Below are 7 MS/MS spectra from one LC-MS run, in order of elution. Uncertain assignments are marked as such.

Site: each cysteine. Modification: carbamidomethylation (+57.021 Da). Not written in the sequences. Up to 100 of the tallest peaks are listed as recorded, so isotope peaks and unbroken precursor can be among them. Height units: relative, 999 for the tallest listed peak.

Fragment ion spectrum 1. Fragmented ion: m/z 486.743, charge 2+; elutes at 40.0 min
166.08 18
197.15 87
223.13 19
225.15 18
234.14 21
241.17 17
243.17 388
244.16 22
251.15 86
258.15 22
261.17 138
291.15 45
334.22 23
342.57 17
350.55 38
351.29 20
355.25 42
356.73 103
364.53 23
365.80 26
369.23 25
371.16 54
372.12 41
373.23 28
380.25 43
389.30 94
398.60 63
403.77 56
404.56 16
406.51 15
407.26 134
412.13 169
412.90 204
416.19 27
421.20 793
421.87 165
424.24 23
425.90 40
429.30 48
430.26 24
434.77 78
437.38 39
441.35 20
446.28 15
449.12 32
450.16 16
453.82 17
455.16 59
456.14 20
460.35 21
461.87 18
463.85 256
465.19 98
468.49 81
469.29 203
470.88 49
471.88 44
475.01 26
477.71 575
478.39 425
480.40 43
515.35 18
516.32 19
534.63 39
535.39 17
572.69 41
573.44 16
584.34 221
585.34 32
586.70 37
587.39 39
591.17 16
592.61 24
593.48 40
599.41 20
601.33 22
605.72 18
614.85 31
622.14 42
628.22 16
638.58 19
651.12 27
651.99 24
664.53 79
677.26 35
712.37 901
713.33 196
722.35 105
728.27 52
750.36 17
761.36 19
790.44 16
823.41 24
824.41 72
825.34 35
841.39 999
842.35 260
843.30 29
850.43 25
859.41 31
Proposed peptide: IHEGFQEL
Confidence: 0.99
Competing matches: none in contention
Monoisotopic mass: 971.4712 Da
Protein's organism: Homo sapiens
Peak annotations:
841.39  b7
712.37  b6
421.20  b7(2+) or y7-H2O(2+)
477.71  precursor-H2O(2+)
243.17  y2-H2O
584.34  b5
713.33  b6 iso1
261.17  y2
722.35  y6
356.73  b6(2+)
389.30  y3
251.15  b2
824.41  b7-NH3
380.25  b3
437.38  b4
825.34  b7-NH3 iso1
585.34  b5 iso1
859.41  y7
823.41  b7-H2O

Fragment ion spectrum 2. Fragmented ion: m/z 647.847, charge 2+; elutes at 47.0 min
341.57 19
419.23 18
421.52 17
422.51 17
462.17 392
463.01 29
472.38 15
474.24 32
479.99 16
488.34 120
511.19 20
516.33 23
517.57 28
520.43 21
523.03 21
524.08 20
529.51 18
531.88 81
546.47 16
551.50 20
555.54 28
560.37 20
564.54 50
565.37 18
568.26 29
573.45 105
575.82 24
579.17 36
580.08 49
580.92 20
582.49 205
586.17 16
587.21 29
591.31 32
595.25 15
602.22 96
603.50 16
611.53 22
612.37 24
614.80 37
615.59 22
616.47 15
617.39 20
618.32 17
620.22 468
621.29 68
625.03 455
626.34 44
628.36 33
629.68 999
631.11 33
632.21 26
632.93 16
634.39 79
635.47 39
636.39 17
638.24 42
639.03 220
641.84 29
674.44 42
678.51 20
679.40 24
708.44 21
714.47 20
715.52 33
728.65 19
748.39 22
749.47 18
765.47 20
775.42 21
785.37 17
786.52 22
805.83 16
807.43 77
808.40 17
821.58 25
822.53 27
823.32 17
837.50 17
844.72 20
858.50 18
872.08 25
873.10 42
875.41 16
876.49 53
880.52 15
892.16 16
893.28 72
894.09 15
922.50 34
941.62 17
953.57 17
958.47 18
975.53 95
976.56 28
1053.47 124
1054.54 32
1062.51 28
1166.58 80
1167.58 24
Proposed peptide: KIMDRMTVSTL
Confidence: 0.99
Competing matches: none in contention
Monoisotopic mass: 1293.6785 Da
Protein's organism: Homo sapiens
Peak annotations:
462.17  y8(2+)
639.03  precursor-H2O(2+)
582.49  b10(2+)
1053.47  y9
488.34  b4
573.45  b10-H2O(2+)
975.53  b8
531.88  b9(2+)
1166.58  y10
807.43  y7
876.49  b7
626.34  b5-H2O
922.50  y8
1054.54  y9 iso1
1062.51  b9
976.56  b8 iso1
1167.58  y10 iso1
775.42  b6
808.40  y7 iso1

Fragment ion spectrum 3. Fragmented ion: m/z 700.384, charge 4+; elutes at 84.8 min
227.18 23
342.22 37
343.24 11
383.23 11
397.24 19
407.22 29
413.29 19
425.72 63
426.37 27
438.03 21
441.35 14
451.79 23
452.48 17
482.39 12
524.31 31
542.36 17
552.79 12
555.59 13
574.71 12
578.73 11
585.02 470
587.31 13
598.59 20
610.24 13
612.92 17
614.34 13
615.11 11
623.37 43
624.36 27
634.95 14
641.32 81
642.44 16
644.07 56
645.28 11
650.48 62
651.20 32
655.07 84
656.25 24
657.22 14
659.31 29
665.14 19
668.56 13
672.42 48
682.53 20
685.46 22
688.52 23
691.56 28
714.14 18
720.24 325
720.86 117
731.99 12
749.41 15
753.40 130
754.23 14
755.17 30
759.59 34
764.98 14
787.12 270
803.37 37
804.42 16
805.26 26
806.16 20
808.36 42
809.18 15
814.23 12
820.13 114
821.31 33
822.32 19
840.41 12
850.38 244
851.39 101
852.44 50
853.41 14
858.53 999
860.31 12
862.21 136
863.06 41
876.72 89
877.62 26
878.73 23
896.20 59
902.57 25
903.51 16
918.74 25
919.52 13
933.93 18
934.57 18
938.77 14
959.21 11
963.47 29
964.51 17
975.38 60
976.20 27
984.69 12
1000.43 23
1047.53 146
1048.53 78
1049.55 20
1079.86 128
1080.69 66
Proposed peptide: IIN[Deamidated]VTVPGHDPHITKVIIPEKSQN[Deamidated]F
Confidence: 0.80
Competing matches: IIN[Deamidated]VTVPGHDPHITKVIIPEKSQ[Deamidated]NF 0.15
The site of the modification is ambiguous.
Protein's organism: Homo sapiens
Peak annotations (best match):
858.53  y23(3+)
585.02  y15(3+)
720.24  y19(3+)
787.12  y21(3+)
850.38  y7
1047.53  b10
862.21  b16(2+)
753.40  y6
1079.86  y19(2+) or b20-NH3(2+)
820.13  y22(3+)
851.39  y7 iso1
876.72  y15(2+)
641.32  b6 or b12(2+)
1048.53  b10 iso1
342.22  b3
759.59  y13(2+)
963.47  y8
918.74  b17(2+)
227.18  b2
964.51  y8 iso1
754.23  y6 iso1

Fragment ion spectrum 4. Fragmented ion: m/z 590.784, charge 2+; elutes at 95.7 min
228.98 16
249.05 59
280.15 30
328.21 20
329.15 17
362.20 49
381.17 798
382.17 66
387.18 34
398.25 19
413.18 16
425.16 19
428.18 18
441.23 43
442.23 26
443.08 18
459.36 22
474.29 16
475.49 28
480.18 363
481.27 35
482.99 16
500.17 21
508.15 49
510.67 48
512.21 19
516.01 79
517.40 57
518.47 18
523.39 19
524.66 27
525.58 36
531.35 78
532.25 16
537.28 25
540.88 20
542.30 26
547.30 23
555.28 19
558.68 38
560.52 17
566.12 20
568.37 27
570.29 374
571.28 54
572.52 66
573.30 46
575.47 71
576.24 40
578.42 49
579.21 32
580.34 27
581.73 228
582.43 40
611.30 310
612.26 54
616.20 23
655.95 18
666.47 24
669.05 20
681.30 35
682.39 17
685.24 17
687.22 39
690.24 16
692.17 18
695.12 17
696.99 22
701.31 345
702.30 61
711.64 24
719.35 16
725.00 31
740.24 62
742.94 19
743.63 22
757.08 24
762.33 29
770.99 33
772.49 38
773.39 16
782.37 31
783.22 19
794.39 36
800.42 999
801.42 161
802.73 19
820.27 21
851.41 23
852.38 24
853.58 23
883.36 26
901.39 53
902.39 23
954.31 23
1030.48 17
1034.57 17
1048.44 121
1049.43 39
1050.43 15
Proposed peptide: VLDLEMVTM[Oxidation]N
Confidence: 0.99
Competing matches: none in contention
Monoisotopic mass: 1179.5515 Da
Protein's organism: Homo sapiens
Peak annotations:
800.42  b7
381.17  y3
570.29  b5
480.18  y4
701.31  b6
611.30  y5
581.73  precursor-H2O(2+)
801.42  b7 iso1
1048.44  b9
382.17  y3 iso1
740.24  y6
702.30  b6 iso1
612.26  y5 iso1
571.28  b5 iso1
901.39  b8
441.23  b4
1049.43  b9 iso1
481.27  y4 iso1
782.37  b7-H2O
280.15  y2
542.30  a5
883.36  b8-H2O
902.39  b8 iso1
328.21  b3
783.22  b7-H2O iso1

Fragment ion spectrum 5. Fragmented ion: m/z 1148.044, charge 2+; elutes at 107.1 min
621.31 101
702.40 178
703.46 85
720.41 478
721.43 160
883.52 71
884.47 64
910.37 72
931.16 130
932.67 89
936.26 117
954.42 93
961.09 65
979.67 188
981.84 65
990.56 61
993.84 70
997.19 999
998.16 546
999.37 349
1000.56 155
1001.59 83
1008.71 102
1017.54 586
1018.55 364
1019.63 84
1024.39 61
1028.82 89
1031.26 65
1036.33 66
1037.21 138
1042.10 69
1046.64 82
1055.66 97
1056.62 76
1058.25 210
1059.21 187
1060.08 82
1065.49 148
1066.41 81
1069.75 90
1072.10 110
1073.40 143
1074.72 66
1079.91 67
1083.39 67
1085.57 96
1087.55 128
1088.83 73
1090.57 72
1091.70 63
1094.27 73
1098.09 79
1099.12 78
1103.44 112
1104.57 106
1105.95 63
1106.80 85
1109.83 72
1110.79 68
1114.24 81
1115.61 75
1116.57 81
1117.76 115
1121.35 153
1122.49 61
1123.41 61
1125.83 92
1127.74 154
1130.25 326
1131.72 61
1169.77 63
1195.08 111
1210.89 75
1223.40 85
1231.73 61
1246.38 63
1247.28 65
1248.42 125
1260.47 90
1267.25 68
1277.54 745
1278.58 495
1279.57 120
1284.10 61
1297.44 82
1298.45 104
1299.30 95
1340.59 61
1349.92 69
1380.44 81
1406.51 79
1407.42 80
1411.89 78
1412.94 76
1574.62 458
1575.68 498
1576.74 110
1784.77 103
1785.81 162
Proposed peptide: EQIHLVPAEPPEACGELSNGF selected as M+1
Confidence: 0.98
Competing matches: none in contention
Monoisotopic mass: 2293.0685 Da
Protein's organism: Homo sapiens
Peak annotations:
1277.54  y12
1017.54  b9
1575.68  y15 iso1
1278.58  y12 iso1
720.41  b6
1574.62  y15
1018.55  b9 iso1
979.67  b18(2+)
702.40  b6-H2O
721.43  b6 iso1
1065.49  y10-H2O or b20(2+)
621.31  b5
954.42  y9
1260.47  y12-NH3
1407.42  y13 iso1
1406.51  y13
1411.89  b13
1412.94  b13 iso1
883.52  y8
1083.39  y10
1340.59  b12

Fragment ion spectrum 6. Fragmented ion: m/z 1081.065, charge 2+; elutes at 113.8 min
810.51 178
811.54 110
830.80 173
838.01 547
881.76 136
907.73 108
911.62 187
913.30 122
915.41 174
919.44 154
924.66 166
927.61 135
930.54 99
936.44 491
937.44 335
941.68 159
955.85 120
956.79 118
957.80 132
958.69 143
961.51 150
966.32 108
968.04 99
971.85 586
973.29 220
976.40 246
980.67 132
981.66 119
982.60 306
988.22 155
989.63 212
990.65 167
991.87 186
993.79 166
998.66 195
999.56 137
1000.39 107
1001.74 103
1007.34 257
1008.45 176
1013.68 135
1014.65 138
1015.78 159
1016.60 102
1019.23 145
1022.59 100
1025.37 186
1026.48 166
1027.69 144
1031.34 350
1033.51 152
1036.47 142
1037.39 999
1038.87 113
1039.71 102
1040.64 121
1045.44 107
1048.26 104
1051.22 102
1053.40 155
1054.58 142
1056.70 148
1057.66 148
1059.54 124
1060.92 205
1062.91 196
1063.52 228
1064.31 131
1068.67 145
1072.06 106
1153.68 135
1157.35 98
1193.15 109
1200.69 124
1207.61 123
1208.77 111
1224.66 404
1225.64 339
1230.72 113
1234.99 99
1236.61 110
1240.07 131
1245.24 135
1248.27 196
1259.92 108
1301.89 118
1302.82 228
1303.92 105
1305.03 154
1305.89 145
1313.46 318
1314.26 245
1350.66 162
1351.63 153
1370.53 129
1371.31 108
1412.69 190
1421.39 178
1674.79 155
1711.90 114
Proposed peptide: IIKVQDINDNAPEFLNGPY selected as M+1
Confidence: 0.80
Competing matches: IIKVQDINDNAPEFLN[Deamidated]GPY 0.05; anything else 0.15
Either deamidation, or the instrument picked a heavier isotope.
Protein's organism: Homo sapiens
Peak annotations (best match):
936.44  y8
1224.66  b11
1225.64  b11 iso1
937.44  y8 iso1
1007.34  y9
810.51  b7
1008.45  y9 iso1
924.66  b8
1350.66  y12
1351.63  y12 iso1
1153.68  b10
1207.61  b11-NH3
1208.77  b11-NH3 iso1
1236.61  y11
811.54  b7 iso1
1022.59  b9-NH3

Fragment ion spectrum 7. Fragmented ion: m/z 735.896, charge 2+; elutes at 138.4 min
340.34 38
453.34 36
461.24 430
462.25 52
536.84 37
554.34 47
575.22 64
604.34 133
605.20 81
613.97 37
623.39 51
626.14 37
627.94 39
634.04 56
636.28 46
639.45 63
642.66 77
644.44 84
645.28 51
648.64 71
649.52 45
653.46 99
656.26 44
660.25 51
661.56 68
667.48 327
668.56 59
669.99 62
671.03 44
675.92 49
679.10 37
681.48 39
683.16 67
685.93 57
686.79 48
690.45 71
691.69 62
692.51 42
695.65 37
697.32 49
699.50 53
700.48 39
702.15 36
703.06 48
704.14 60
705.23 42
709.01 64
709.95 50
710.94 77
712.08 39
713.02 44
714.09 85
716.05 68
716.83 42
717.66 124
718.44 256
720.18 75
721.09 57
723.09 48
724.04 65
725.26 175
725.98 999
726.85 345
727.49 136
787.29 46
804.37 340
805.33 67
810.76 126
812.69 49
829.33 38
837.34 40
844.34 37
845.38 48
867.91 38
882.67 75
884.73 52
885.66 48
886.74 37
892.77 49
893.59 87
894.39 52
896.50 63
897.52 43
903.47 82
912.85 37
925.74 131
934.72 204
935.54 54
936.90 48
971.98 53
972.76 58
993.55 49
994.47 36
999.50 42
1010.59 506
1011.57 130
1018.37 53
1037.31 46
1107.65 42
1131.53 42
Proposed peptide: IILLDVNDNPPTF
Confidence: 0.99
Competing matches: none in contention
Monoisotopic mass: 1469.7766 Da
Protein's organism: Homo sapiens
Peak annotations:
1010.59  b9
461.24  y4
804.37  y7
667.48  b6
1011.57  b9 iso1
903.47  y8
805.33  y7 iso1
575.22  y5
896.50  b8
668.56  b6 iso1
462.25  y4 iso1
993.55  b9-NH3
897.52  b8 iso1
1131.53  y10
1107.65  b10
340.34  b3
994.47  b9-NH3 iso1
453.34  b4

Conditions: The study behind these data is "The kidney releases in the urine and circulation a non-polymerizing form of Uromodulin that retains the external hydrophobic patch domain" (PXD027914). Sample species: Homo sapiens. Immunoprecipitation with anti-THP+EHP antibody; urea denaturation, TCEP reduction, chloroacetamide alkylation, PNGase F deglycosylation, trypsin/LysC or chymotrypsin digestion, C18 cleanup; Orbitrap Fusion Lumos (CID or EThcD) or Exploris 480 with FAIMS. The sample: method: Orbitrap Fusion Lumos, chymotrypsin digest, CID. Proteins were proteolysed with chymotrypsin. Ions fragmented via CID. Fragments were measured at unit resolution, so match them within 0.5 m/z.